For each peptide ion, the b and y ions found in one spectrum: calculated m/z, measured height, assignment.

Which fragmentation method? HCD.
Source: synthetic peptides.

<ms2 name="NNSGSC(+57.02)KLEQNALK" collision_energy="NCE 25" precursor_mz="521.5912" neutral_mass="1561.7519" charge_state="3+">
<mz>667.840 624.324 229.093 724.862 595.814 147.113 573.336 702.378 552.298 316.125 815.462 472.282 260.197 445.277 408.235 331.234 652.288</mz>
<intensity>999 509 260 200 110 100 90 90 80 60 60 50 30 30 20 10 10</intensity>
<annotation>"y12²⁺" "y11²⁺" "b2" "y13²⁺" "y10²⁺" "y1" "y5" "y6" "y9²⁺" "b3" "y7" "y8²⁺" "y2" "y4" "y7²⁺" "y3" "b12²⁺"</annotation>
</ms2>

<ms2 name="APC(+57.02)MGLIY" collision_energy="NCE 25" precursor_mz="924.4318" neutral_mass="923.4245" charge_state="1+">
<mz>630.274 743.358 329.128 517.190 460.168 853.395 596.311 756.342 169.097 295.165</mz>
<intensity>999 999 180 160 150 90 30 30 20 10</intensity>
<annotation>"b6" "b7" "b3" "b5" "b4" "y7" "y5" "y6" "b2" "y2"</annotation>
</ms2>

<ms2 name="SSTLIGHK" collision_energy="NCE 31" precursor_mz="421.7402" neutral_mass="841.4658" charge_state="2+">
<mz>454.277 668.409 567.361 341.193 175.071 284.172 334.708 147.113 755.441 378.224 276.119 389.203</mz>
<intensity>999 869 769 649 360 220 220 190 170 160 130 70</intensity>
<annotation>"y4" "y6" "y5" "y3" "b2" "y2" "y6²⁺" "y1" "y7" "y7²⁺" "b3" "b4"</annotation>
</ms2>

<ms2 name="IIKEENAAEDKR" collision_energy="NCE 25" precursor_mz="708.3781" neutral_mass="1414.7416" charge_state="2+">
<mz>595.294 303.214 1113.542 1061.486 651.836 932.443 1189.581 175.119 803.401 484.313 613.356 1241.637 227.175 618.321</mz>
<intensity>999 719 519 330 230 220 200 120 120 100 100 90 80 80</intensity>
<annotation>"y10²⁺" "y2" "b10" "y9" "y11²⁺" "y8" "y10" "y1" "y7" "b4" "b5" "b11" "b2" "y5"</annotation>
</ms2>

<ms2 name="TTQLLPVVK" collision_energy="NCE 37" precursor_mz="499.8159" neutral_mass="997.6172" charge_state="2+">
<mz>442.302 246.181 147.113 555.386 668.471 203.103 796.529 331.161 345.250 444.245 221.655</mz>
<intensity>999 420 260 250 210 140 80 50 50 30 10</intensity>
<annotation>"y4" "y2" "y1" "y5" "y6" "b2" "y7" "b3" "y3" "b4" "y4²⁺"</annotation>
</ms2>